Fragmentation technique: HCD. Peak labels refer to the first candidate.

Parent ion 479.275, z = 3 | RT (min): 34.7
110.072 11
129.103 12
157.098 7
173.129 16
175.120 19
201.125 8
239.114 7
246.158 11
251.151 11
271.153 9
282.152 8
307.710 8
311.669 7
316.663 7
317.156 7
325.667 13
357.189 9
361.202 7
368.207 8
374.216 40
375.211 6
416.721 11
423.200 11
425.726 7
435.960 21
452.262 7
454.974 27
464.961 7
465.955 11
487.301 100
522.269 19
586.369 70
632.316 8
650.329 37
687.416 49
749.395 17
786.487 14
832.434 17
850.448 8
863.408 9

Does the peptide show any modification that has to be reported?
No, none to report.

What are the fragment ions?
m/z 175.120: y1
m/z 246.158: y2
m/z 374.216: y3
m/z 487.301: y4
m/z 586.369: y5
m/z 687.416: y6
m/z 786.487: y7
m/z 423.200: b4
m/z 522.269: b5
m/z 650.329: b6
m/z 325.667: b6(2+)
m/z 749.395: b7
m/z 850.448: b8
m/z 425.726: b8(2+)
m/z 357.189: y3-NH3
m/z 632.316: b6-H2O
m/z 316.663: b6-H2O(2+)
m/z 317.156: b6-NH3(2+)
m/z 832.434: b8-H2O
m/z 416.721: b8-H2O(2+)
m/z 157.098: a2
m/z 173.129: int VT-CO
m/z 201.125: int VT
m/z 239.114: int TH
m/z 110.072: imm(H)

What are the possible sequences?
SPTHVQVTVLQAR
Certainty: confident

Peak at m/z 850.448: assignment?
Ion: b8. m/z: 850.448. Corresponds to the first 8 residues (SPTHVQVT), charge 1+.

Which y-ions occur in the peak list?
y1, y2, y3, y4, y5, y6 and y7.